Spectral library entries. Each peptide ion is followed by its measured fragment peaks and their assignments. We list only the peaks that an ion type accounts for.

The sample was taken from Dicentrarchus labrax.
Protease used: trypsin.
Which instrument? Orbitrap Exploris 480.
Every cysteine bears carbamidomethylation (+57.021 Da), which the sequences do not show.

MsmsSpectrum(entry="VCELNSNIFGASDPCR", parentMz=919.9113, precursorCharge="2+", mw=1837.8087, msms=[(120.0808, 8.57, "immonium F"), (175.1190, 13.66, "y(1)"), (202.0833, 4.02, "internal-NS"), (232.1109, 7.52, "a(2)"), (260.1065, 32.32, "b(2)"), (290.0811, 16.36, "internal-CE"), (389.1497, 41.53, "b(3)"), (403.1653, 10.67, "internal-CEL"), (415.1778, 6.17, "y(3)-NH3"), (429.2115, 4.49, "internal-LNSN"), (432.2029, 100.00, "y(3)"), (474.2384, 3.49, "a(4)"), (502.2336, 8.67, "b(4)"), (517.2059, 3.86, "internal-CELN"), (547.2300, 6.31, "y(4)"), (599.2544, 4.44, "b(5)-NH3"), (616.2766, 4.86, "b(5)"), (634.2612, 18.08, "y(5)"), (669.3043, 4.00, "y(12)^2"), (705.2982, 10.75, "y(6)"), (762.3210, 45.78, "y(7)"), (800.3326, 4.29, "b(7)-NH3"), (902.4357, 4.95, "a(8)"), (909.3890, 73.14, "y(8)"), (913.4017, 4.71, "b(8)-NH3"), (930.4397, 8.45, "b(8)"), (1022.4736, 20.83, "y(9)"), (1136.5150, 23.75, "y(10)"), (1223.5486, 28.71, "y(11)"), (1320.5559, 9.70, "y(12)-NH3"), (1337.5903, 39.31, "y(12)"), (1433.6615, 4.52, "y(13)-NH3"), (1450.6857, 18.05, "y(13)"), (1562.7034, 5.49, "y(14)-NH3"), (1579.7107, 14.70, "y(14)")])
Confidence: 99%

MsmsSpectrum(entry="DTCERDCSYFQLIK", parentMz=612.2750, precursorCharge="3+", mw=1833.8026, msms=[(120.0807, 51.76, "immonium F"), (129.1020, 33.35, "y(1)-H2O"), (130.0862, 27.34, "y(1)-NH3"), (133.0428, 30.86, "immonium C(cam)"), (136.0755, 100.00, "immonium Y"), (147.1127, 48.88, "y(1)"), (189.0868, 87.11, "a(2)"), (199.0713, 13.55, "b(2)-H2O"), (217.0815, 31.96, "b(2)"), (260.1967, 34.16, "y(2)"), (276.1339, 24.68, "internal-FQ"), (359.1023, 7.50, "b(3)-H2O"), (373.2795, 16.35, "y(3)"), (389.2173, 10.55, "internal-FQL"), (439.1958, 7.22, "internal-YFQ"), (484.3111, 9.78, "y(4)-NH3"), (501.3411, 12.01, "y(4)"), (561.2106, 6.67, "internal-CERD"), (648.4085, 41.46, "y(5)"), (665.3342, 13.62, "y(10)^2"), (729.8536, 31.67, "y(11)^2"), (809.8704, 74.27, "y(12)^2"), (811.4725, 11.57, "y(6)"), (898.5035, 13.05, "y(7)"), (1187.4056, 7.98, "b(9)")])
Confidence: 99%

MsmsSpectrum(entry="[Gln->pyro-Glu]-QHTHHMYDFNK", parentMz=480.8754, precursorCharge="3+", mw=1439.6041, msms=[(120.0806, 23.79, "immonium F"), (129.1020, 100.00, "y(1)-H2O"), (130.0862, 19.64, "y(1)-NH3"), (136.0753, 15.67, "immonium Y"), (147.1126, 30.47, "y(1)"), (221.1044, 11.95, "a(2)"), (244.1259, 4.59, "y(2)-NH3"), (249.0980, 10.24, "b(2)"), (350.1424, 4.63, "b(3)"), (408.2244, 7.22, "y(3)"), (508.1934, 6.99, "b(8)-H2O^2"), (517.1969, 15.61, "b(8)^2"), (596.2703, 5.73, "a(5)"), (624.2607, 10.00, "b(5)"), (817.3601, 5.53, "y(6)"), (1033.3906, 5.65, "b(8)")])
Confidence: 99%

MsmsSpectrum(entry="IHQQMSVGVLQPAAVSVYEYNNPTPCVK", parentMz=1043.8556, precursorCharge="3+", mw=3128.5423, msms=[(129.1020, 13.25, "y(1)-H2O"), (136.0756, 16.66, "immonium Y"), (147.1127, 18.91, "y(1)"), (169.0968, 24.80, "internal-PA"), (240.1340, 49.87, "internal-PAA"), (242.1496, 23.92, "internal-LQ"), (258.0908, 11.61, "internal-PC"), (339.2029, 24.74, "internal-LQP"), (490.7541, 11.46, "b(9)^2"), (503.2644, 87.04, "y(4)"), (638.3054, 16.88, "b(5)"), (695.3652, 10.90, "b(13)^2"), (701.3652, 49.92, "y(6)"), (806.3995, 20.43, "b(7)-H2O"), (815.4112, 25.94, "y(7)"), (824.4088, 21.93, "b(7)"), (881.4294, 30.67, "b(8)"), (929.4483, 33.87, "y(8)"), (980.4975, 62.45, "b(9)"), (1092.5116, 31.97, "y(9)"), (1093.5687, 51.35, "b(10)"), (1221.6279, 100.00, "b(11)"), (1384.6226, 67.79, "y(11)"), (1483.6876, 18.28, "y(12)"), (1570.7206, 38.95, "y(13)"), (1669.7817, 10.67, "y(14)"), (1908.9204, 19.34, "y(17)")])
Confidence: 99%

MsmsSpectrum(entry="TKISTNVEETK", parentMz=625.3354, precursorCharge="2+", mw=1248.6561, msms=[(129.1022, 100.00, "y(1)-H2O"), (130.0868, 2.90, "y(1)-NH3"), (147.1126, 5.55, "y(1)"), (212.1393, 11.05, "b(2)-H2O"), (213.1222, 2.53, "b(2)-NH3"), (230.1499, 47.27, "b(2)"), (248.1604, 11.57, "y(2)"), (303.1297, 1.43, "internal-STN"), (325.2234, 8.08, "b(3)-H2O"), (343.2340, 21.01, "b(3)"), (359.1918, 3.76, "y(3)-H2O"), (377.2034, 4.45, "y(3)"), (402.2008, 3.15, "internal-STNV"), (430.2670, 1.96, "b(4)"), (488.2322, 2.12, "y(4)-H2O"), (506.2450, 9.25, "y(4)"), (574.8109, 7.71, "y(10)^2"), (605.3154, 3.27, "y(5)"), (616.3311, 3.23, "p-H2O^2"), (719.3552, 5.35, "y(6)"), (744.4268, 1.29, "b(7)"), (820.4056, 10.11, "y(7)"), (873.4665, 1.92, "b(8)"), (889.4280, 4.04, "y(8)-H2O"), (907.4368, 56.88, "y(8)"), (984.5005, 1.51, "b(9)-H2O"), (1002.5112, 7.16, "b(9)"), (1020.5206, 64.89, "y(9)")])
Confidence: 99%